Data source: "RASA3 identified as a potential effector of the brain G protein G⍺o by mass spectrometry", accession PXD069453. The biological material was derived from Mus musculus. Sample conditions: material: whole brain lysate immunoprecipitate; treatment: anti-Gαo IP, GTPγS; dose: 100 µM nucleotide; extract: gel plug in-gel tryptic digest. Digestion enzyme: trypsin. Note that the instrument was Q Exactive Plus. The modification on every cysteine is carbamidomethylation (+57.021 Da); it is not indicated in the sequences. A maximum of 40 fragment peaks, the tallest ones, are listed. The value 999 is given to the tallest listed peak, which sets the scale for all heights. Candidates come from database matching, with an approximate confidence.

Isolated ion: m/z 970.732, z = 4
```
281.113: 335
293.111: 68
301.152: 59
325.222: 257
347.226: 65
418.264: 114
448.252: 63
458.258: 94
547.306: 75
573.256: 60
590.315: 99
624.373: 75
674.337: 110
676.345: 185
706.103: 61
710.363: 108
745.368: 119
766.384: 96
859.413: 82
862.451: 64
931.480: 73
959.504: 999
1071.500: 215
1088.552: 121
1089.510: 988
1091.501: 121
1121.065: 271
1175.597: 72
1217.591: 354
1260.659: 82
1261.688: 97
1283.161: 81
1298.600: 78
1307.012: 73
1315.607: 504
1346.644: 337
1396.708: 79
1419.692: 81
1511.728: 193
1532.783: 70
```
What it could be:
1. KTEVSEANTEPEPVKPEGLVVN(+0.98)GKEEEPSVEEALSK (90%)
Molecular formula: C166H271N41O65; Backbone bonds with an ion: 18 of 35; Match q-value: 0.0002; Protein: Beta-adducin (Add2, Q9QYB8); Protein positions: 628-663; Neutral mass: 3878.899 Da
Explained peaks:
```
281.113: 335 unassigned
293.111: 68 unassigned
301.152: 59 int N(+0.98)GK
325.222: 257 int PVK
347.226: 65 y3+
418.264: 114 y4+
448.252: 63 unassigned
458.258: 94 b4+
547.306: 75 y5+
573.256: 60 unassigned
590.315: 99 unassigned
624.373: 75 unassigned
674.337: 110 b6+
676.345: 185 y6+
706.103: 61 unassigned
710.363: 108 unassigned
745.368: 119 b7+
766.384: 96 y14++
859.413: 82 b8+
862.451: 64 y8+
931.480: 73 b26+++
959.504: 999 y9+
1071.500: 215 b10-H2O+
1088.552: 121 y10+
1089.510: 988 b10+
1091.501: 121 unassigned
1121.065: 271 y21++
1175.597: 72 unassigned
1217.591: 354 y11+
1260.659: 82 unassigned
1261.688: 97 unassigned
1283.161: 81 y24++
1298.600: 78 b12-NH3+
1307.012: 73 unassigned
1315.607: 504 b12+
1346.644: 337 y12+
1396.708: 79 b26++
1419.692: 81 unassigned
1511.728: 193 b14+
1532.783: 70 unassigned
```